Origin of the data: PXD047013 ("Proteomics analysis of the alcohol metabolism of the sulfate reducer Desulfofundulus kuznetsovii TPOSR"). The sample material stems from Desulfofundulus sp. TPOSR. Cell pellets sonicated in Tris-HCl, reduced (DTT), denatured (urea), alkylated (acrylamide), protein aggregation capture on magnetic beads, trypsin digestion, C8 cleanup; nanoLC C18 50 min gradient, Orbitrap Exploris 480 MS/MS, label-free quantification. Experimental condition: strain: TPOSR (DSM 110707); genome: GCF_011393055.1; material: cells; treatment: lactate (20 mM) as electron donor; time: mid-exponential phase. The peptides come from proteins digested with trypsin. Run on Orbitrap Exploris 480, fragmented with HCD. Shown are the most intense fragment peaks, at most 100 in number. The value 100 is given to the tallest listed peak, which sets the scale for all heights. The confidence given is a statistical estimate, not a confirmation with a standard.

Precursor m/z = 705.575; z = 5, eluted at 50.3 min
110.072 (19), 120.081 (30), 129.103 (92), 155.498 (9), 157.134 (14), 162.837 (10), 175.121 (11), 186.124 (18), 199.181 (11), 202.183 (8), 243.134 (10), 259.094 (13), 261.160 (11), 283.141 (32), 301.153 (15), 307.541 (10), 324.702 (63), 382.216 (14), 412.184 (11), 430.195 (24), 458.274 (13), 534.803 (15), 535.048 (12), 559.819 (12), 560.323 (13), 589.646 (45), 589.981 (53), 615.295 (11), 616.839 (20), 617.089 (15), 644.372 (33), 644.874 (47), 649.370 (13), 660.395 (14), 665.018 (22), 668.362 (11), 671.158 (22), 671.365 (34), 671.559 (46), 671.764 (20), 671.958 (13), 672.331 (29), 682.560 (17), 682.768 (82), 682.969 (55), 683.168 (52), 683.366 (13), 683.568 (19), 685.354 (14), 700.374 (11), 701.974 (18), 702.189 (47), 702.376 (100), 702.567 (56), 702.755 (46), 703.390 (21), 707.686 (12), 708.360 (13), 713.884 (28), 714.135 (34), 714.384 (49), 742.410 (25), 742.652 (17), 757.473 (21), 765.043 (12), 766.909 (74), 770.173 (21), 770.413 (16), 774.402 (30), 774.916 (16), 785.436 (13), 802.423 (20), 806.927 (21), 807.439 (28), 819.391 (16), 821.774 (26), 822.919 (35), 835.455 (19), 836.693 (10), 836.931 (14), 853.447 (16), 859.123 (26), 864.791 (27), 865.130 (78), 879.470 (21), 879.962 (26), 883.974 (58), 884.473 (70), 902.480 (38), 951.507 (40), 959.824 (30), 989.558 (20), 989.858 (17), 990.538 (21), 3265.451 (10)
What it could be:
1) DGKEELFLENVDRVIPHEDGILLEDIFGRR (0.99)
Modified residues: none
Cleavages seen: 17 of 29
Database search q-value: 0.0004
Measured neutral mass: 3522.839 Da
Order taken from the database: D1-G2, E5-L6, N10-V14, P16-H17, L22-E24, I26-R29
Fragment annotation: 175.121 [y(1)+ +R]; 324.702 [y(5)++]; 382.216 [y(6)++ +D]; 559.819 [y(9)++ +LLE]; 644.874 [y(11)++ +GI]; 702.376 [y(12)++ +D]; 766.909 [y(13)++ +E]; 883.974 [y(15)++ +PH]; 589.646 [y(15)+++]; 821.774 [y(21)+++]; 864.791 [y(22)+++ +E]; 902.480 [y(23)+++ +L]; 951.507 [y(24)+++ +F]; 671.158 [y(28)^5]; 301.153 [b(3)+ +DGK]; 430.195 [b(4)+ +E]; 672.331 [b(6)+ +EL]; 819.391 [b(7)+ +F]; 822.919 [b(14)++]; 879.470 [b(15)++ +I]; 707.686 [b(18)+++ +PHE]; 765.043 [b(20)+++ +DG]; 283.141 [b(3)-H2O+]; 412.184 [b(4)-H2O+]; 701.974 [p-H2O^5]; 110.072 [imm. H]; 120.081 [imm. F]; 560.323 [y(9)++ isotope]; 589.981 [y(15)+++ isotope]; 671.365 [y(28)^5 isotope]; 865.130 [y(22)+++ isotope]; 884.473 [y(15)++ isotope]